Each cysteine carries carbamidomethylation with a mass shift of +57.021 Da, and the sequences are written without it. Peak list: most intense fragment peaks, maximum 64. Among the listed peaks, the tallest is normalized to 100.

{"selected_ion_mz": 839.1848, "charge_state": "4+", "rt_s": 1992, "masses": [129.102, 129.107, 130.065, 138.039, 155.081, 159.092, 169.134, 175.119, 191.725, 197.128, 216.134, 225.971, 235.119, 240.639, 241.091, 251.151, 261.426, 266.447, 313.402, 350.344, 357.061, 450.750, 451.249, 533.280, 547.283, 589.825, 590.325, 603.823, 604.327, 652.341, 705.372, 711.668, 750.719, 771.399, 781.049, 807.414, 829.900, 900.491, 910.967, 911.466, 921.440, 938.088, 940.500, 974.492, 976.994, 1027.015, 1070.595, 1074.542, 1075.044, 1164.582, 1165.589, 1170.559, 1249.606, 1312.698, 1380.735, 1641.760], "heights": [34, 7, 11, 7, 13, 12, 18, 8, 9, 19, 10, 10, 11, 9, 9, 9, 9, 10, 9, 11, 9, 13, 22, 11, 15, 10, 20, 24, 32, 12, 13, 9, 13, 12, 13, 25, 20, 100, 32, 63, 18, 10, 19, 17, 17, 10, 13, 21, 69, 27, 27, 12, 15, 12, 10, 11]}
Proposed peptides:
- SKKPHNQSWLPVMPNSSHLDAVPQATQISR - fairly high
Mods: none
Chemical formula: C146H233N45O44S
Monoisotopic mass: 3352.7099 Da
Matched intensity: 36%
Bond coverage: 7 of 29
Measured neutral mass: 3352.710 Da
Ions assigned: y1 +R (175.119); y8 (900.491); y8++ (450.750); y10 +AV (1070.595); y17++ (910.967); y20++ +PVM (1074.542); b2 +SK (216.134); b9++ (547.283); b10++ +L (603.823); b14-NH3++ (807.414); Imm-W (159.092); b10++ isotope (604.327); y17++ isotope (911.466)

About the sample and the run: The protease here was trypsin. Instrument used: Orbitrap Fusion.